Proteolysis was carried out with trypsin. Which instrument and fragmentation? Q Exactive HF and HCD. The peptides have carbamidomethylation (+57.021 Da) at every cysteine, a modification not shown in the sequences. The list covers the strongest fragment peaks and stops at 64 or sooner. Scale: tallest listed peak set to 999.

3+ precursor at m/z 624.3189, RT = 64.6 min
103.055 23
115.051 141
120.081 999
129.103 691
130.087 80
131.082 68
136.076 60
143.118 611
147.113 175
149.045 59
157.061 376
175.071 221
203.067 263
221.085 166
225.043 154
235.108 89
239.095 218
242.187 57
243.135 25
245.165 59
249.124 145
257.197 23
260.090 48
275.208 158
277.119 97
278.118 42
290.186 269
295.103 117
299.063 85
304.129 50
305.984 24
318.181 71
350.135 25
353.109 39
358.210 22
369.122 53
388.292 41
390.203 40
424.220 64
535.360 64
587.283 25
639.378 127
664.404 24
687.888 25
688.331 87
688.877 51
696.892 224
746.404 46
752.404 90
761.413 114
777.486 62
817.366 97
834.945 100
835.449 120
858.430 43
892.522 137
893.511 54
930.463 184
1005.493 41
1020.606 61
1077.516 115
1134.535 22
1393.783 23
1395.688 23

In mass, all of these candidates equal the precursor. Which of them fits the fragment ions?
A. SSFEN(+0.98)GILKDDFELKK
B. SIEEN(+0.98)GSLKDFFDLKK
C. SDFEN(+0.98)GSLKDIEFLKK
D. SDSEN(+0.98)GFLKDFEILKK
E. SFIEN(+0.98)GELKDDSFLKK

C, which is SDFEN(+0.98)GSLKDIEFLKK. A count of matched b and y ions gives 5 for A, 3 for B, 14 for C, 8 for D and 6 for E.

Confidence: 99%
Peak labels:
120.081,imm F
129.103,y1-H2O
203.067,b2
696.892,y12++
175.071,a2
147.113,y1
275.208,y2
892.522,y7
639.378,y11++
835.449,y14++ M+1
761.413,y13++
834.945,y14++
752.404,y13-H2O++
130.087,y1-NH3
535.360,y4
777.486,y6
1020.606,y8
260.090,internal-N(+0.98)GS
388.292,y3
390.203,internal-IEF
687.888,y12-H2O++
350.135,b3
664.404,y5
257.197,y2-H2O